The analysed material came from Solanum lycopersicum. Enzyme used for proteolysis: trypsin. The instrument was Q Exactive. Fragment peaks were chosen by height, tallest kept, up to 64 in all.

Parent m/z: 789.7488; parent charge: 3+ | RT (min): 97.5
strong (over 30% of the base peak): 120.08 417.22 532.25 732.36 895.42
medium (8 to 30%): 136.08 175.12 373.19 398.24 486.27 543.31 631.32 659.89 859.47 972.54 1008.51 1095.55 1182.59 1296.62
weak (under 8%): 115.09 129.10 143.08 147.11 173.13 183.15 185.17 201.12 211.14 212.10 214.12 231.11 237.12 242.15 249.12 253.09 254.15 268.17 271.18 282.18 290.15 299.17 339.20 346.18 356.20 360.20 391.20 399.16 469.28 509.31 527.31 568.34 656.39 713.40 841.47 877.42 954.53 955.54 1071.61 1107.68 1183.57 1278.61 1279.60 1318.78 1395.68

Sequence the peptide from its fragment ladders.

For precursor m/z 789.7488 and charge 3+: neutral mass 2366.225 Da.

y ions: C-terminus first, starting mass water plus a proton (19.018):
y1 175.12: +156.10 = R
y3 360.20: +185.08 = a gap, perhaps A + N, or G + Q
y4 417.22: +57.02 = G
y5 532.25: +115.03 = D
y6 631.32: +99.07 = V
y7 732.36: +101.04 = T
y8 895.42: +163.06 = Y
y9 1008.51: +113.09 = L/I
y10 1095.55: +87.04 = S
y11 1182.59: +87.04 = S
y12 1296.62: +114.03 = N
y13 1395.68: +99.06 = V
Last y -> MH+ (whole peptide): 971.55 = residues not identified by this step

b series, read from the N-terminus, starting from a proton (1.007):
b2 143.08: +142.07 = perhaps A + A
b3 290.15: +147.07 = F
b4 391.20: +101.05 = T
b 859.47: +468.27 = residues not identified by this step
b 972.54: +113.07 = L/I
b 1071.61: +99.07 = V

These steps get as far as [gap 142.07]FT[gap 468.27]LVNSSLYTVDG[gap 185.08]R, leaving the gaps open. Any L could be I.

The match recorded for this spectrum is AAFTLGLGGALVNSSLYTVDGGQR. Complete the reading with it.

142.07: AA, 142.074 by calculation
468.27: LGLGGA, 468.270 by calculation
185.08: GQ, 185.080 by calculation
Whole peptide: calculated 2366.223 Da, measured 2366.225.

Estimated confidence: 99%
Matched peaks: 115.09: a2 | 120.08: immonium F | 136.08: immonium Y | 143.08: b2 | 173.13: int SL-CO | 175.12: y1 | 201.12: int SL | 214.12: int VN | 231.11: int FT-H2O | 242.15: int GAL | 249.12: int FT | 290.15: b3 | 299.17: int LGGA | 360.20: y3 | 373.19: b4-H2O | 391.20: b4 | 398.24: int ALVN | 417.22: y4 | 486.27: b5-H2O | 532.25: y5 | 631.32: y6 | 656.39: b7-H2O | 713.40: b8-H2O | 732.36: y7 | 841.47: b10-H2O | 859.47: b10 | 877.42: y8-H2O | 895.42: y8 | 954.53: b11-H2O | 955.54: b11-H2O iso1 | 972.54: b11 | 1008.51: y9 | 1071.61: b12 | 1095.55: y10 | 1182.59: y11 | 1278.61: y12-H2O | 1279.60: y12-NH3 | 1296.62: y12 | 1395.68: y13